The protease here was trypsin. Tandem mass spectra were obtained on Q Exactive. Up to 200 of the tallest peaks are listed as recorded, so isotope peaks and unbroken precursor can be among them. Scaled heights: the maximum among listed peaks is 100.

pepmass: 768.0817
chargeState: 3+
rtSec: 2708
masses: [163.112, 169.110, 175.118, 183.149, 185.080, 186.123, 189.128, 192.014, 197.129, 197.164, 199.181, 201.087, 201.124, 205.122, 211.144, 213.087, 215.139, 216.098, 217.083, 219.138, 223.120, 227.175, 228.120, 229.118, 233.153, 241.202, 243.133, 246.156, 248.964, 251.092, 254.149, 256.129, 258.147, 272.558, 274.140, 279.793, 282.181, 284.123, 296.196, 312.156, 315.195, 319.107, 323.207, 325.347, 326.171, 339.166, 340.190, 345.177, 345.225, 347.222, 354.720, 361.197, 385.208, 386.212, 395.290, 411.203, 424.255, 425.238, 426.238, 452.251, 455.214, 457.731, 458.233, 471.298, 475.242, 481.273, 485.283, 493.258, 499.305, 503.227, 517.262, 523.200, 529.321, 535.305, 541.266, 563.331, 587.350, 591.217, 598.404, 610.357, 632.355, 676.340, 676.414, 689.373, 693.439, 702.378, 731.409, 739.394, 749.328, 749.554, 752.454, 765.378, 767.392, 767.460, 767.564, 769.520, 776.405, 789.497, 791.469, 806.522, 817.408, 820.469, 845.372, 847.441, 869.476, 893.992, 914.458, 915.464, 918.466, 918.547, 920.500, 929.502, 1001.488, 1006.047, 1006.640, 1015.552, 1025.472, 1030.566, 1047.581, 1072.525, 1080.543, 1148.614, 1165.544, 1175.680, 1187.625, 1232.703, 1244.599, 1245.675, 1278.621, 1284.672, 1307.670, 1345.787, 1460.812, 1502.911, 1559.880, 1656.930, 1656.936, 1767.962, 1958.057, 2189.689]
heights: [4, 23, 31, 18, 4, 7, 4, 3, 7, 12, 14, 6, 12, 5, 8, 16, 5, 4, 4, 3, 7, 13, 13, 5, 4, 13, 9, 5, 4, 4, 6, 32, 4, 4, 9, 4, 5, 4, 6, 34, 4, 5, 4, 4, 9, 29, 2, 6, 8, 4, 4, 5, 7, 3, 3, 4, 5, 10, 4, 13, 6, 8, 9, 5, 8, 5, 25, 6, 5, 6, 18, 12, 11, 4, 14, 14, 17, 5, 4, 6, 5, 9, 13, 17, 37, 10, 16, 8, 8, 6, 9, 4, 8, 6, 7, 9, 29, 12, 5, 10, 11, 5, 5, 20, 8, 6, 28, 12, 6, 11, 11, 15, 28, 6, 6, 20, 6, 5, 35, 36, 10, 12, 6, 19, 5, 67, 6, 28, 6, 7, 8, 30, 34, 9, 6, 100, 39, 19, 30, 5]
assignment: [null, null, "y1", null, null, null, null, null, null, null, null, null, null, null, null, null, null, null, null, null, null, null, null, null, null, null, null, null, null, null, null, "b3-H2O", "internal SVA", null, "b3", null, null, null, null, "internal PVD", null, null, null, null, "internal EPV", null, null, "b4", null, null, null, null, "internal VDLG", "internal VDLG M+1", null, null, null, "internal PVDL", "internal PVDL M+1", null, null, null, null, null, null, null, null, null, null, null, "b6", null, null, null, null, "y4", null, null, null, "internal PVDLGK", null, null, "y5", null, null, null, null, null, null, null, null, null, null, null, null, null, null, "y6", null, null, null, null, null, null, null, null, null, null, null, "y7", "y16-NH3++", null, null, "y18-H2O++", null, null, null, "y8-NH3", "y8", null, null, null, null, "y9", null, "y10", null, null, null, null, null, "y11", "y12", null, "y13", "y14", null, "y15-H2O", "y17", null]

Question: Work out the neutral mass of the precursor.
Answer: The m/z less the proton mass (1.00728), all multiplied by 3, is 2301.223 Da.

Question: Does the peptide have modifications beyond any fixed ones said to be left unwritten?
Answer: None to report.

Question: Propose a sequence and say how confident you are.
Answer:
  SSVATAEPVDLGKEELLQFLR (prob. 99%)

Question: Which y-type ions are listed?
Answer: y1, y4, y5, y6, y7, y8, y9, y10, y11, y12, y13, y14 and y17.

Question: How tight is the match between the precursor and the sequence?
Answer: The computed m/z is 768.0812; the error is therefore +0.7 ppm.